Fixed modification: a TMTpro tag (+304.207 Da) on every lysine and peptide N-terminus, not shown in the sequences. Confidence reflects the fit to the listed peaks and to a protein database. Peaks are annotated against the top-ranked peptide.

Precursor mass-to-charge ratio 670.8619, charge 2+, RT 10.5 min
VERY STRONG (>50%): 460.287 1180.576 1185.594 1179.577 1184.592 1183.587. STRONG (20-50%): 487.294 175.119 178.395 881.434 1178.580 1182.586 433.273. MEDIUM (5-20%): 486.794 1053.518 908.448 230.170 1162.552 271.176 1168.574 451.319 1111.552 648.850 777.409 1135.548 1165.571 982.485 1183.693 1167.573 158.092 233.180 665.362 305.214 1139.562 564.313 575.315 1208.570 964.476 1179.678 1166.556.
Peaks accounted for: 175.119: y1 +R; 460.287: y4 +TAI; 575.315: y5 +D; 777.409: y7 +TT; 908.448: y8 +M; 433.273: b1 +Q; 564.313: b2 +M; 665.362: b3 +T; 881.434: b5 +TD; 982.485: b6 +T; 1053.518: b7 +A; 158.092: y1-NH3; 271.176: y2-NH3; 964.476: b6-H2O; 305.214: intact tag
Possible identities:
* QMTTDTAIR [0.99]
Modified residues: only the fixed ones
Elemental formula: C49[13C]7H98N14[15N]2O19S
Monoisotopic mass: 1339.7090 Da
Explained intensity: 31%
Bonds covered: 8 of 8
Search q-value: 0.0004
Protein match: Protein arginine N-methyltransferase SFM1 (SFM1, Q12314)
Position in protein: 137-145
Measured neutral mass: 1339.709 Da
Residues whose order the peaks leave open: none

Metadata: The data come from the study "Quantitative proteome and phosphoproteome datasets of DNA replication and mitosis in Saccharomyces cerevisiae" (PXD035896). The sample was taken from Saccharomyces cerevisiae. Sample conditions: strain: W303; material: cells; genotype: wild type; medium: YEPD (yeast extract, peptone, glucose); method: TMT isobaric labelling. Digestion enzyme: trypsin. Tandem mass spectra were obtained by HCD.